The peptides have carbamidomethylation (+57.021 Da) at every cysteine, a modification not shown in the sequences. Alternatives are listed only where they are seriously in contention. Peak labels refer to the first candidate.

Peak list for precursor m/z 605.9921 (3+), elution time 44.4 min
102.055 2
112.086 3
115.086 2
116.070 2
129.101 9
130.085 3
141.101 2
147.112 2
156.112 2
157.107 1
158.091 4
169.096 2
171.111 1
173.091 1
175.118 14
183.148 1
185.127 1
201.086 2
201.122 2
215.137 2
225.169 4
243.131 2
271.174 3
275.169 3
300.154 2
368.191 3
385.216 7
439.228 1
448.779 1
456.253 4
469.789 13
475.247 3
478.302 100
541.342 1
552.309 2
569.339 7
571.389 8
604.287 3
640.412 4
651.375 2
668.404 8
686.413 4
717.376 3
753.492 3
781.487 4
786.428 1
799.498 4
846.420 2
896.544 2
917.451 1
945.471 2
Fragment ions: Imm-E 102.06, y(1)-H2O 129.10, y(1)-NH3 130.09, y(1) 147.11, y(2)-NH3 201.12, y(3) 275.17, y(5) 475.25, y(6) 604.29, y(7) 717.38, b(7) 786.43, y(8) 846.42, y(9) 917.45
Sequences that fit:
#1 AKKLETDLAELEAEGAK [probable]
Theoretical neutral mass: 1814.9626 Da
Precursor mass error: -4.4 ppm
Protein match: DNA-directed RNA polymerase subunit beta' (rpoC, Q8CJT1)
Location: 174-190

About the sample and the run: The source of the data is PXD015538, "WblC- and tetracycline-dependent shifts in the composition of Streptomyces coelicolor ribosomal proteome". Sample: Streptomyces coelicolor A3(2). YEME cultures treated with 0.25 µg/ml tetracycline for 2 h; 70S ribosomes purified by sucrose gradient, urea denatured, reduced, alkylated, trypsin digested, C18 cleaned; nanoLC C18 100 min gradient, Q Exactive HCD, label-free quantification in MaxQuant. Experimental condition: strain: A3(2); material: 70S ribosome fraction; genotype: wblC deletion mutant; treatment: tetracycline; dose: 0.25 µg/ml; time: 2 h. The protease used was trypsin. Note that the data were acquired on Q Exactive with HCD fragmentation.